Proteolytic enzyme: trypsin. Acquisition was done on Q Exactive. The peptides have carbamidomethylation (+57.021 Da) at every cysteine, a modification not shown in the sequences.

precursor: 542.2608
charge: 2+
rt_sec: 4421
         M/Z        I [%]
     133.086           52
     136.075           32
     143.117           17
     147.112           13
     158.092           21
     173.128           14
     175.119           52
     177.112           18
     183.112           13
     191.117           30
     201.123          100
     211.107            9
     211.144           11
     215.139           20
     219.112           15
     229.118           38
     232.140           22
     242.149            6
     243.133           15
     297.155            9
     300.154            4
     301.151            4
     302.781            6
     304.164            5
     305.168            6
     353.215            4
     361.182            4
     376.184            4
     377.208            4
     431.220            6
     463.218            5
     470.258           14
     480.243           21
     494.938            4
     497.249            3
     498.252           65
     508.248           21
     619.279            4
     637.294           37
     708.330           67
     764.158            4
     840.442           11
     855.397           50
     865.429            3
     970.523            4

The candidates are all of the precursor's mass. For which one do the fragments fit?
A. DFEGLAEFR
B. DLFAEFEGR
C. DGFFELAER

B

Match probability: 99%
Annotated peaks: 158.092: y1-NH3+; 175.119: y1+; 191.117: internal FA-CO; 201.123: a2+; 211.107: b2-H2O+; 219.112: internal FA; 229.118: b2+; 232.140: y2+; 361.182: y3+; 376.184: b3+; 508.248: y4+; 619.279: y5-H2O+; 637.294: y5+; 708.330: y6+; 855.397: y7+